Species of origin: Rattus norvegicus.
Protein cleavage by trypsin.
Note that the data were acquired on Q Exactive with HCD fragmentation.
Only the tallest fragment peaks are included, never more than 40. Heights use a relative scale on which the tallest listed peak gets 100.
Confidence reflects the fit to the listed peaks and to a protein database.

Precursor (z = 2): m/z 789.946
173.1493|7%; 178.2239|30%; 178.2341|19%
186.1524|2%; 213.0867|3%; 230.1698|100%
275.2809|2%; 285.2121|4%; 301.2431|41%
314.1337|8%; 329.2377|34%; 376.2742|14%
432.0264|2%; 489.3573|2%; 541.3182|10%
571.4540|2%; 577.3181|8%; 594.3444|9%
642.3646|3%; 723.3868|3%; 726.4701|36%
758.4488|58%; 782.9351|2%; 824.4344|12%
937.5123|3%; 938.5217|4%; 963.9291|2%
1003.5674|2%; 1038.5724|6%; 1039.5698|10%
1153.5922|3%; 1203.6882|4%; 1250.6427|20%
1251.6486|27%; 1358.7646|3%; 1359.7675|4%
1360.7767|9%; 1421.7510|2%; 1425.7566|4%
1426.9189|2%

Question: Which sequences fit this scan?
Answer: (+229.16)-VPDTITEW(+31.99)K(+229.16) (fairly high, 90%)

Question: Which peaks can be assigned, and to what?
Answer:
* 230.1698 = tag ion
* 301.2431 = a1
* 314.1337 = internal-PDT
* 329.2377 = b1
* 376.2742 = y1
* 541.3182 = b3
* 577.3181 = y2-NH3
* 594.3444 = y2
* 642.3646 = b4
* 723.3868 = y3
* 824.4344 = y4
* 937.5123 = y5
* 1038.5724 = y6
* 1153.5922 = y7
* 1250.6427 = y8
* 1251.6486 = y8 isotope

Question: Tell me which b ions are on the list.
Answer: b1, b3 and b4.

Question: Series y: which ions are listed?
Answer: y1, y2, y3, y4, y5, y6, y7 and y8.